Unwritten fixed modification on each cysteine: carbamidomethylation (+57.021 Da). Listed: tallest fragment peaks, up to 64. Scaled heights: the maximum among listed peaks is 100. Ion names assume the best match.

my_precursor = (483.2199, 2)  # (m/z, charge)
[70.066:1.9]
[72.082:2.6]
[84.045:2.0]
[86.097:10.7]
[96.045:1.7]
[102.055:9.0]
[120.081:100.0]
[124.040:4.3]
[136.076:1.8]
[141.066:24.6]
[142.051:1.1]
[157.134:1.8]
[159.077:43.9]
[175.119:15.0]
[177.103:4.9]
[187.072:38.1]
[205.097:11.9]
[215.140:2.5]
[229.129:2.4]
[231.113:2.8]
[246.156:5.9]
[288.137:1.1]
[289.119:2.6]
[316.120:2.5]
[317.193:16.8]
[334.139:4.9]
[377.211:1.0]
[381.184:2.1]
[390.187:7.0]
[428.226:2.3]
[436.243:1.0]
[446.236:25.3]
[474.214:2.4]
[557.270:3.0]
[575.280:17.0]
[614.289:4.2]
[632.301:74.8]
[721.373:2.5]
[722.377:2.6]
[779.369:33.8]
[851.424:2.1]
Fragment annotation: 84.045 is Imm-E-H2O | 102.055 is Imm-E | 120.081 is Imm-F | 159.077 is a2+ | 175.119 is y1+ | 177.103 is internal-FG-CO | 187.072 is b2+ | 205.097 is internal-FG | 229.129 is y2-NH3+ | 246.156 is y2+ | 317.193 is y3+ | 334.139 is b3+ | 381.184 is y7-H2O++ | 390.187 is y7++ | 428.226 is y4-H2O+ | 446.236 is y4+ | 474.214 is prec-H2O++ | 557.270 is y5-H2O+ | 575.280 is y5+ | 614.289 is y6-H2O+ | 632.301 is y6+ | 779.369 is y7+
Proposed peptide: GEFGEEAAR
ID confidence: 99%
Chemical formula: C40H60N12O16
Precursor error: +0.2 ppm
Observed mass: 964.425 Da

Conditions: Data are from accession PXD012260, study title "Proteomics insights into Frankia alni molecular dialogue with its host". The sample is from Frankia alni ACN14a. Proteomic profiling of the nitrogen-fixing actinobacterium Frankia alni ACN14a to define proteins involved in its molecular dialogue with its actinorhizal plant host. Experimental condition: strain: ACN14a. Proteolysis was carried out with trypsin. Spectra were acquired on Q Exactive.